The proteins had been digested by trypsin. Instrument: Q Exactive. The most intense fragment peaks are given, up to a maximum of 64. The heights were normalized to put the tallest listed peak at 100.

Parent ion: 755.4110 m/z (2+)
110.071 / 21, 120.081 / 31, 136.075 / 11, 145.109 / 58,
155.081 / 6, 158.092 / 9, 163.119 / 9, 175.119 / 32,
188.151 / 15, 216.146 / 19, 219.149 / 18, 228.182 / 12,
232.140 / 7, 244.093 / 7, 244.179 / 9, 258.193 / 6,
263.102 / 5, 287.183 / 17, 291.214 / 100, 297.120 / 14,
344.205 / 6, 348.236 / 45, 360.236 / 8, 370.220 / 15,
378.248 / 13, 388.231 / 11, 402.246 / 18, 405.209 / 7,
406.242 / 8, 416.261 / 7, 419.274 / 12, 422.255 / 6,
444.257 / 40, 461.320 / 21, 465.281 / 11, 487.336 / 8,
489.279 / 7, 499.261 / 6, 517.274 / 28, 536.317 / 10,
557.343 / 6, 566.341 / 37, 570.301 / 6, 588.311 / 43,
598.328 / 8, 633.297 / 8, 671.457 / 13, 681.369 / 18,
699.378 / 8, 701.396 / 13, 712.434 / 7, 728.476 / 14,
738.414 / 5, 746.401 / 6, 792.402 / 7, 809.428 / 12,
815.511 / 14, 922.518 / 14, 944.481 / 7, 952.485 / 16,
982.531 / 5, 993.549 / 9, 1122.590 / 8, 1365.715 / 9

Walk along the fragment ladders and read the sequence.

For precursor m/z 755.4110 and charge 2+: neutral mass 1508.807 Da.

y fragments, read from the C-terminus, starting with one water and one proton (19.018):
y1 291.214: +272.196 = K(+144.10)
y2 419.274: +128.060 = Q
y3 566.341: +147.067 = F
y4 681.369: +115.028 = D
y5 809.428: +128.059 = Q
y6 922.518: +113.090 = L/I
y7 993.549: +71.031 = A
y8 1122.590: +129.041 = E
Beyond the last y ion, up to the whole peptide (MH+): 387.22 = possibly R + S, after taking off the terminal +144.10 (order not shown)

Start at 1.007 (a proton) and follow the b series from the N-terminus:
b1 216.146: +215.139 = A with the terminal +144.10
b2 287.183: +71.037 = A
b3 388.231: +101.048 = T
b4 517.274: +129.043 = E
b5 588.311: +71.037 = A
b6 701.396: +113.085 = L/I
b8 944.481: +243.085 = possibly D + Q, or E + N, or G + W (order not shown)
Delta mass, final b ion to full peptide (MH+ minus water): 547.32 = an open gap

Record: peptide (+144.10)-AATEALQDFQK(+144.10), matched; mass 1508.808 Da, calculated. Note that the steps do not separate L from I.

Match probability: 0.99
Annotation:
120.081: immonium F
145.109: cleaved tag
188.151: a1
216.146: b1
244.093: int. QD
263.102: int. DF
287.183: b2
291.214: y1
360.236: a3
370.220: b3-H2O
388.231: b3
402.246: y2-NH3
419.274: y2
489.279: a4
499.261: b4-H2O
517.274: b4
566.341: y3
570.301: b5-H2O
588.311: b5
681.369: y4
701.396: b6
746.401: precursor-H2O²⁺
792.402: y5-NH3
809.428: y5
922.518: y6
944.481: b8
993.549: y7
1122.590: y8